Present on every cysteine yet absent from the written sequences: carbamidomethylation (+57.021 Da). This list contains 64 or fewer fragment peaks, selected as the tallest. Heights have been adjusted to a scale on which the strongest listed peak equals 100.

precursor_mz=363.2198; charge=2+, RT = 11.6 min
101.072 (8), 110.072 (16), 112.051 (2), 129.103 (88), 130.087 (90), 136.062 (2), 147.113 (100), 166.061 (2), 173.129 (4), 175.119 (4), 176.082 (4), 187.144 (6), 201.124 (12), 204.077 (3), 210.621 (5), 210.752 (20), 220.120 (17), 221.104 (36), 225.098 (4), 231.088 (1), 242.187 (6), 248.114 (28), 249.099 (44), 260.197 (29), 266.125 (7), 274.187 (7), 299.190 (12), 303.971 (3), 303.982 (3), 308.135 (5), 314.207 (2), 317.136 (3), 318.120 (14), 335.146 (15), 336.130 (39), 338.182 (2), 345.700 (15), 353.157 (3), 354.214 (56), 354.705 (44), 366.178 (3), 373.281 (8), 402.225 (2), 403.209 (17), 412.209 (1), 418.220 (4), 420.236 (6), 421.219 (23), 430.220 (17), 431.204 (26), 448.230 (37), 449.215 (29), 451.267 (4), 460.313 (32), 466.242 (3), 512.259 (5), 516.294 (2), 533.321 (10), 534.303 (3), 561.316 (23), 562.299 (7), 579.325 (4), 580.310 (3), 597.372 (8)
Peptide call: AGHSLIK, 99%
Monoisotopic mass: 724.4232 Da
Intensity explained: 62%
Cleavages seen: 5 of 6
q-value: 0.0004
Order taken from the database: A1-G2
Interpreted peaks:
y1 147.113
y2 260.197
y3 373.281
y4 460.313
y5 597.372
y5²⁺ 299.190
b3 266.125
b4 353.157
b5 466.242
b6 579.325
y1-H2O 129.103
y1-NH3 130.087
y2-H2O 242.187
b3-H2O 248.114
b4-H2O 335.146
b5-H2O 448.230
b6-H2O 561.316
a2 101.072
precursor-H2O²⁺ 354.214
precursor-NH3²⁺ 354.705
int(SL-CO) 173.129
int(SL) 201.124
int(HS) 225.098
int(SLI) 314.207
int(HSL) 338.182
int(HSLI) 451.267
imm(H) 110.072

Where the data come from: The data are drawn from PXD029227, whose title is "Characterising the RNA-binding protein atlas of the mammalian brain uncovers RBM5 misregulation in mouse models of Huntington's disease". Organism(s): Mus musculus. Conditions of this sample: material: brain hemisphere dissociated cells; genotype: wild type (R6/2 littermate); treatment: UV cross-linked (254 nm); extract: oligo(dT) pull-down of RNA-bound peptides; method: Q Exactive HF, C18 nanoLC, DDA. Peptides were produced with trypsin as the protease. The technique used to fragment the peptides was HCD.